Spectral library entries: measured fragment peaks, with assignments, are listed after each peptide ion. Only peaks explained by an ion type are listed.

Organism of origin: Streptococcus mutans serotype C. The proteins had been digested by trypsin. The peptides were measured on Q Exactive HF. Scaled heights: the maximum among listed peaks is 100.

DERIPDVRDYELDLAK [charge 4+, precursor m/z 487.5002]
136.075 <47> (Y immonium)
147.112 <81> (y1)
200.139 <19> (y2-H2O)
201.123 <60> (y2-NH3)
218.150 <48> (y2)
229.117 <100> (internal-LD)
243.134 <78> (internal-EL)
331.234 <46> (y3)
401.177 <79> (b3)
446.259 <68> (y4)
514.262 <20> (b4)
548.772 <17> (b9²⁺)
549.270 <19> (b9²⁺ isotope)
559.340 <19> (y5)
611.322 <50> (b5)
630.302 <19> (b10²⁺)
694.824 <53> (b11²⁺)
717.363 <15> (y12²⁺)
726.345 <67> (b6)
Est. probability: 99%

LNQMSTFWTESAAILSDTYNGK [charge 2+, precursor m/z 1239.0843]
204.134 <14> (y2)
228.134 <30> (b2)
232.111 <4> (internal-QM-CO)
243.108 <33> (internal-NQ)
260.106 <9> (internal-QM)
301.150 <12> (y3-NH3)
318.177 <34> (y3)
334.155 <5> (internal-FW)
339.164 <17> (b3-NH3)
356.192 <73> (b3)
374.149 <12> (internal-NQM)
417.194 <5> (internal-LSDT)
463.228 <4> (y4-H2O)
464.215 <5> (y4-NH3)
470.203 <5> (b4-NH3)
481.240 <26> (y4)
487.236 <16> (b4)
557.238 <4> (b5-NH3)
582.286 <47> (y5)
680.286 <4> (y6-NH3)
697.313 <26> (y6)
767.321 <10> (y7-NH3)
784.345 <88> (y7)
804.362 <6> (b7-H2O)
822.376 <5> (b7)
879.412 <10> (y8-H2O)
880.404 <15> (y8-NH3)
897.429 <100> (y8)
991.438 <5> (b8-NH3)
993.486 <5> (y9-NH3)
1010.514 <39> (y9)
1081.549 <49> (y10)
1152.591 <27> (y11)
1368.654 <33> (y13)
1469.708 <68> (y14)
1655.788 <62> (y15)
1802.868 <21> (y16)
1903.888 <15> (y17)
1973.924 <4> (y18-NH3)
1990.930 <16> (y18)
2121.959 <6> (y19)
Est. probability: 99%